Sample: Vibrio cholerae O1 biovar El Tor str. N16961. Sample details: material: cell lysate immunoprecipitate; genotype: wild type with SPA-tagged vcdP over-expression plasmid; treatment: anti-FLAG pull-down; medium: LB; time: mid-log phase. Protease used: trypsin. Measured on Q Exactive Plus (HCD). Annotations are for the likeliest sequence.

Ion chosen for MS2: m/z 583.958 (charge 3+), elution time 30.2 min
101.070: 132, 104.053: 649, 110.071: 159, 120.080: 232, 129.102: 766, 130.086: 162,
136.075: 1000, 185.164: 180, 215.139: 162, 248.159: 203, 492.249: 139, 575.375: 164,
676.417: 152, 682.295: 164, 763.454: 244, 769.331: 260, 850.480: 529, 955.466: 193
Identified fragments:
immonium Y	136.075
y1-H2O	129.102
immonium M	104.053
y8	850.480
b7	769.331
y7	763.454
y2	248.159
y5	575.375
b6	682.295
TL internal	215.139
y1-NH3	130.086
y6	676.417
Candidates, best first:
1. SKDSTYSMSSTLTLTK: 90%
PTMs: none
Calculated mass: 1748.8502 Da
Intensity explained: 81%
Bonds covered: 7 of 15
Precursor neutral mass: 1748.852 Da
Specificity: one end was not made by the enzyme
Residues whose order the peaks leave open: S1-Y6, L12-L14, T15-K16